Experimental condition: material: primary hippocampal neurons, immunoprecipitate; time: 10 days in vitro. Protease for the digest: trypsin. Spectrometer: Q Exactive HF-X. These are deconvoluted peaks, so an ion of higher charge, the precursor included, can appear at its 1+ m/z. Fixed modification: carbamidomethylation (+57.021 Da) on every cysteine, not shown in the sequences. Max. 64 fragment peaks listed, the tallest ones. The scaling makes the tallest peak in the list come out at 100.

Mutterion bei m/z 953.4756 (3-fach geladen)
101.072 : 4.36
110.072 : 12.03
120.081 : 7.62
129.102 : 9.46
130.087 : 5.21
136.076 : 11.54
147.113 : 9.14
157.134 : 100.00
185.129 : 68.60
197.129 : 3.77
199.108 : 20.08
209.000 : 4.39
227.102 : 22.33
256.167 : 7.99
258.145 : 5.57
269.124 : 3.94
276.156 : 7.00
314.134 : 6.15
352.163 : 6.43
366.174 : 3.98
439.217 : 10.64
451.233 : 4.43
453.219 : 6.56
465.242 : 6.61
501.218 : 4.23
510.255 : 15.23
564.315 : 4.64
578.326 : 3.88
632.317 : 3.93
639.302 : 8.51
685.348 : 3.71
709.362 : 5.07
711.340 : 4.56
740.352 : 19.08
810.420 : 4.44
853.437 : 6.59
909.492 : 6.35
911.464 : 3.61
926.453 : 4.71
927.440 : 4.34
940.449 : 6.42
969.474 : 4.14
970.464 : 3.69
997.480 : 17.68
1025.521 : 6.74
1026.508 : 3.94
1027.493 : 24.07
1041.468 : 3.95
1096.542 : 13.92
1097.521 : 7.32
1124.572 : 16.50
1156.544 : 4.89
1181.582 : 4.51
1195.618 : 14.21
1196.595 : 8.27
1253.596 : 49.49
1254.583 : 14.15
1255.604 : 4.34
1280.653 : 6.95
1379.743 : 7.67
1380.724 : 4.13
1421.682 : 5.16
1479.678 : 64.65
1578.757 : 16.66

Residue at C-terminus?
Residue: lysine (K).

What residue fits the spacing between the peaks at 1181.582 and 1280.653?
The spacing of 99.071 matches valine (V), whose residue mass is 99.068.

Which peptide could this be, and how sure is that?
ALAGGTTMIIDHVVPEPESSLTEAYEK
Match confidence: firm, 99%

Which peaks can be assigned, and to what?
| m/z | ion |
|---|---|
| 147.113 | y1 |
| 276.156 | y2 |
| 439.217 | y3 |
| 510.255 | y4 |
| 639.302 | y5 |
| 740.352 | y6 |
| 853.437 | y7 |
| 940.449 | y8 |
| 1027.493 | y9 |
| 1156.544 | y10 |
| 1253.596 | y11 |
| 1479.678 | y13 |
| 1578.757 | y14 |
| 185.129 | b2 |
| 256.167 | b3 |
| 1181.582 | b12 |
| 1280.653 | b13 |
| 1379.743 | b14 |
| 129.102 | y1-H2O |
| 130.087 | y1-NH3 |
| 258.145 | y2-H2O |
| 157.134 | a2 |
| 197.129 | internal VP |
| 199.108 | internal PE-CO |
| 227.102 | internal PE |
| 314.134 | internal PES |
| 352.163 | internal DHV |
| 451.233 | internal DHVV |
| 110.072 | H immonium |
| 136.076 | Y immonium |

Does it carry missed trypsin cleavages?
None present.

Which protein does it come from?
Dihydropyrimidinase-related protein 3 (Dpysl3, Q62952), residues 96 to 122.